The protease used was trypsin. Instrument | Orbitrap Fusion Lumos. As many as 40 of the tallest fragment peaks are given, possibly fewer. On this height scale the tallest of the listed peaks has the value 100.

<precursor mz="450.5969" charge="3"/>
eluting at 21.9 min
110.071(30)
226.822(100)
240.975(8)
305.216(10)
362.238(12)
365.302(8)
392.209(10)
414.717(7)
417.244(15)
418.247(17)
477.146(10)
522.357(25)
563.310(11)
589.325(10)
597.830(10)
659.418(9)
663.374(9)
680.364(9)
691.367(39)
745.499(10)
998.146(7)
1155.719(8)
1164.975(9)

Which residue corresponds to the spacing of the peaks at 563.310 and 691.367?
Gap: 128.057 | Match: glutamine (Q) | Residue mass: 128.059

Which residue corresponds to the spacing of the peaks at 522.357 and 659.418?
The gap amounts to 137.061; the matching residue is histidine (H) at residue mass 137.059.

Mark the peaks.
immonium H 110.071
cleaved tag 305.216
b1 362.238
b5^2 414.717
y2 522.357
b3 563.310
y3 659.418
a4 663.374
b4 691.367

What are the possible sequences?
(tmtpro)-GSNQHAK(tmtpro) [high]

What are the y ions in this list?
y2 and y3.